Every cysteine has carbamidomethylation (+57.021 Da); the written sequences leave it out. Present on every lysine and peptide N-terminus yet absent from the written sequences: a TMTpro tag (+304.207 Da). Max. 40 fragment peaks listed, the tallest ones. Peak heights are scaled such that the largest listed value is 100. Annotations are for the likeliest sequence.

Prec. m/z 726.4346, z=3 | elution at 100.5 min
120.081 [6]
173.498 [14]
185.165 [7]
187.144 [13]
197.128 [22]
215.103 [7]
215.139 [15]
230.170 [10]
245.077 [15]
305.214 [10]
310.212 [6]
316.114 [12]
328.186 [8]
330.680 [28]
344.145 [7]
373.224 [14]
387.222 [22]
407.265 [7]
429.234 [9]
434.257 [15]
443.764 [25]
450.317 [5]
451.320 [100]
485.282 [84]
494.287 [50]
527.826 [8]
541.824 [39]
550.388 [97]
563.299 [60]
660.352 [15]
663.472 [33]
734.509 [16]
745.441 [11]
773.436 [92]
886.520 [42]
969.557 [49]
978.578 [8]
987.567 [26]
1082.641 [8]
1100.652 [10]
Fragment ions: 451.320 is y1, 550.388 is y2, 663.472 is y3, 734.509 is y4, 978.578 is y6, 434.257 is b1, 563.299 is b2, 660.352 is b3, 773.436 is b4, 886.520 is b5, 987.567 is b6, 1100.652 is b7, 969.557 is b6-H2O, 1082.641 is b7-H2O, 745.441 is a4, 187.144 is LT-CO internal, 197.128 is LT-H2O internal, 215.103 is VD internal, 215.139 is LT internal, 245.077 is DE internal, 316.114 is DEA internal, 328.186 is LVD internal, 344.145 is VDE internal, 429.234 is TLVD internal, 305.214 is cleaved tag
Candidate: EEPILTLVDEAIVK, probability 99%
Formula: C87[13C]14H171N17[15N]4O30
Backbone bonds with an ion: 12 of 13
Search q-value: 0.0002
Protein: Protein kinase C epsilon type (Prkce, P09216)
Species: Rattus norvegicus
Observed mass: 2176.282 Da
Residues the ladder does not order: D9-E10

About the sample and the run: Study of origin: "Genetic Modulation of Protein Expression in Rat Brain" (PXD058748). Material from Rattus norvegicus was analysed. Recorded for this sample: material: whole brain. For digestion, trypsin was used. Run on Orbitrap Fusion, fragmented with HCD.